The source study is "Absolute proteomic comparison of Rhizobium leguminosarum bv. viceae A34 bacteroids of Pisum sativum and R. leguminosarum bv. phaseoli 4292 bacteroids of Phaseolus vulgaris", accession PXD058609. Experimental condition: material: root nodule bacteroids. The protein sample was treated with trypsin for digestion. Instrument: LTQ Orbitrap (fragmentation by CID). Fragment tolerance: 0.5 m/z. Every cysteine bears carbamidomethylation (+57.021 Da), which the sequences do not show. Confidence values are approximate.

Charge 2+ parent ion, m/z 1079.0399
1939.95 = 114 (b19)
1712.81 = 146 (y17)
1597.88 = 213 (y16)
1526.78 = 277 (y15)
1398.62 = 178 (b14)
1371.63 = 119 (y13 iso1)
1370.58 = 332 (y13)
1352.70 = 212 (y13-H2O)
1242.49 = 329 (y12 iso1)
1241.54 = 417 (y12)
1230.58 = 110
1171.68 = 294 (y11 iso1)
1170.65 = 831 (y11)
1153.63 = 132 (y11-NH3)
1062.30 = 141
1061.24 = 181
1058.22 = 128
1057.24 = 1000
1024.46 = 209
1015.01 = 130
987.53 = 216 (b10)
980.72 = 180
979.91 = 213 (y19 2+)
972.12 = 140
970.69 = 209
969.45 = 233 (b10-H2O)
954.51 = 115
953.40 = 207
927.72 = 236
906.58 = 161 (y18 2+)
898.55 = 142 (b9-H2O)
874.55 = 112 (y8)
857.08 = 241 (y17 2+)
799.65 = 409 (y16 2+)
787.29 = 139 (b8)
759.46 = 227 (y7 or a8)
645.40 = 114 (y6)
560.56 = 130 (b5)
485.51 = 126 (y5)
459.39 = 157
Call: TPFVDAGVEAPAKDNCPAVAK (confidence 99%)
Mods: only the fixed ones
Elemental formula: C94H149N25O31S
Share of listed intensity explained: 66%
Backbone bonds with an ion: 13 of 20
Precursor neutral mass: 2156.065 Da
Residues whose order the peaks leave open: T1-P2, G7-V8, P11-K13, P17-V19, A20-K21